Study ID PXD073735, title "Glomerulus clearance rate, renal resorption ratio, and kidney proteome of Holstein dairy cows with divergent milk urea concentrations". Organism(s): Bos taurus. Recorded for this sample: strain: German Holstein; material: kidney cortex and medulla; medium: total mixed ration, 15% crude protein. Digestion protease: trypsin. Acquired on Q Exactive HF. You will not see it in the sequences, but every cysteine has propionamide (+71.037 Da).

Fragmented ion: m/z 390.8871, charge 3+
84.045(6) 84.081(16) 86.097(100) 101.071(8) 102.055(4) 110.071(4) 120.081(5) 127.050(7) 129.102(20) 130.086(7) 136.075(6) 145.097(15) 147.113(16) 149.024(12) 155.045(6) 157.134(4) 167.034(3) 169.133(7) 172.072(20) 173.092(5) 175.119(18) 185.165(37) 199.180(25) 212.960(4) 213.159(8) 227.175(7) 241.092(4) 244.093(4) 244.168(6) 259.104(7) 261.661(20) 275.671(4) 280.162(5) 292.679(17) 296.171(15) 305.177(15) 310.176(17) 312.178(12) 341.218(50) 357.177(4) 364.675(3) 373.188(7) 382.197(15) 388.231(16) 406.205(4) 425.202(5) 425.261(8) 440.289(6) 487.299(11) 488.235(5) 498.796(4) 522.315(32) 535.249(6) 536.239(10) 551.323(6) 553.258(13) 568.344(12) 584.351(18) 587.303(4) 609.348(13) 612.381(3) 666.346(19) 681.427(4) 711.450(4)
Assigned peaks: {"666.35": "b6-H2O", "175.12": "y1", "584.35": "y5", "292.68": "y5(2+)", "84.08": "imm K-NH3", "388.23": "y3", "487.30": "y4", "84.05": "imm E-H2O", "488.24": "b4", "587.30": "b5", "102.06": "imm E"}
Assignment: TKQ(deam)EVPVNVR
Conf.: 75%